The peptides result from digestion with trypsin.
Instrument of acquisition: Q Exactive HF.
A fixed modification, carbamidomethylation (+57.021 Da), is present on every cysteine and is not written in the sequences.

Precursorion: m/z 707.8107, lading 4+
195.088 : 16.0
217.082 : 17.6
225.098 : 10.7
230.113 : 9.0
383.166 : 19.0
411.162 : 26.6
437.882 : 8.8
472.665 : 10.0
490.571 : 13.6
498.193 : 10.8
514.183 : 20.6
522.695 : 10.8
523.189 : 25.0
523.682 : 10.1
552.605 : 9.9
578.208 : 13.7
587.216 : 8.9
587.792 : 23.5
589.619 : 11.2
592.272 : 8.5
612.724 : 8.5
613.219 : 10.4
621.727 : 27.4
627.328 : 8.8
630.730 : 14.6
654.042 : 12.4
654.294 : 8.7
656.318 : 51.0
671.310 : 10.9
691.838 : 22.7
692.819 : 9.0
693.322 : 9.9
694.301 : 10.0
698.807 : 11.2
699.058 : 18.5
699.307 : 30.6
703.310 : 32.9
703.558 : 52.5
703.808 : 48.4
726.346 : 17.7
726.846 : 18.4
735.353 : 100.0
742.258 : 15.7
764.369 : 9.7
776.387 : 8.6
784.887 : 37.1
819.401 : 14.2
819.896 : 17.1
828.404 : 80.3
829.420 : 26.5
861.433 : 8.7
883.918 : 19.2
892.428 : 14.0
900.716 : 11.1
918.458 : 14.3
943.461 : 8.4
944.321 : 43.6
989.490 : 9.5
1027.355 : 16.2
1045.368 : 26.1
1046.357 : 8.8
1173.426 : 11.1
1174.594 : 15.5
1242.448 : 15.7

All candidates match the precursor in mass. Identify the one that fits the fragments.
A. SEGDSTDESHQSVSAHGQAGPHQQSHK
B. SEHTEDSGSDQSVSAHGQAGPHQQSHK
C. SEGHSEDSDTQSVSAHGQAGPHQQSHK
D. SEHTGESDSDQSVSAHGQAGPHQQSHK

C
Matched ions (b and y): 22 for A, 22 for B, 24 for C and 22 for D.

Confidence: 0.99
Fragment matches:
| m/z | ion |
|---|---|
| 861.433 | y7 |
| 918.458 | y8 |
| 989.490 | y9 |
| 587.792 | y11++ |
| 656.318 | y12++ |
| 437.882 | y12+++ |
| 691.838 | y13++ |
| 735.353 | y14++ |
| 490.571 | y14+++ |
| 784.887 | y15++ |
| 828.404 | y16++ |
| 552.605 | y16+++ |
| 892.428 | y17++ |
| 217.082 | b2 |
| 411.162 | b4 |
| 498.193 | b5 |
| 742.258 | b7 |
| 944.321 | b9 |
| 472.665 | b9++ |
| 1045.368 | b10 |
| 523.189 | b10++ |
| 1173.426 | b11 |
| 587.216 | b11++ |
| 630.730 | b12++ |
| 726.346 | y14-H2O++ |
| 726.846 | y14-NH3++ |
| 819.401 | y16-H2O++ |
| 819.896 | y16-NH3++ |
| 883.918 | y17-NH3++ |
| 1027.355 | b10-H2O |
| 514.183 | b10-H2O++ |
| 578.208 | b11-H2O++ |
| 1242.448 | b12-H2O |
| 621.727 | b12-H2O++ |
| 383.166 | a4 |
| 703.310 | precursor-H2O++++ |
| 703.558 | precursor-NH3++++ |
| 195.088 | int. GH |
| 225.098 | int. HS |
| 230.113 | int. TQ |
| 703.808 | precursor-NH3++++ 13C |